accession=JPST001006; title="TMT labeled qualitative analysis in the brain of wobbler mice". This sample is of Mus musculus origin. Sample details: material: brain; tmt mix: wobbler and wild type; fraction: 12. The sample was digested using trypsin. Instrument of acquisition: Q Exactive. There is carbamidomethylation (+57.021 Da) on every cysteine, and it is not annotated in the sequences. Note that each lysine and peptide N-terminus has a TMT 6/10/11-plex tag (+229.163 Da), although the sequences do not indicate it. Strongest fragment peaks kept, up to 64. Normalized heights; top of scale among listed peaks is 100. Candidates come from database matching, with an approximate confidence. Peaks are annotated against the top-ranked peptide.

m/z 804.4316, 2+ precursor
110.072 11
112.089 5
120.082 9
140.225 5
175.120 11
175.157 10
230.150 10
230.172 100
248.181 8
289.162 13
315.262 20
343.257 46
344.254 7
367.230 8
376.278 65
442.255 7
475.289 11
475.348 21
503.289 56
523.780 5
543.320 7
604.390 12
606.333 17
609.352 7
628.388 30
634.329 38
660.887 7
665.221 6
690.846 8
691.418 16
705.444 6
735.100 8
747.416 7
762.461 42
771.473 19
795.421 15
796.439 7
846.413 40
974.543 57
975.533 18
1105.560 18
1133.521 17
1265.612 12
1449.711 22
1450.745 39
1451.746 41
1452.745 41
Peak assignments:
| m/z | ion |
|---|---|
| 376.28 | y1 +K |
| 475.35 | y2 +V |
| 604.39 | y3 +E |
| 691.42 | y4 +S |
| 762.46 | y5 +A |
| 974.54 | y7 +PD |
| 1265.61 | y9 +CM |
| 343.26 | b1 +L |
| 503.29 | b2 +C |
| 634.33 | b3 +M |
| 846.41 | b5 +PD |
| 1133.52 | b8 +ASE |
| 315.26 | a1 |
| 475.29 | a2 |
| 606.33 | a3 |
| 230.17 | intact tag |
Proposed peptide: LCMPDASEVK - near certain, 99%
Monoisotopic mass: 1606.8464 Da | Explained intensity: 58% | Bonds covered: 8 of 9 | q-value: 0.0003 | Source protein: Inositol polyphosphate 5-phosphatase OCRL (Ocrl, Q6NVF0) | Residues: 426-435 | Taxon: Mus musculus | Neutral mass: 1606.849 Da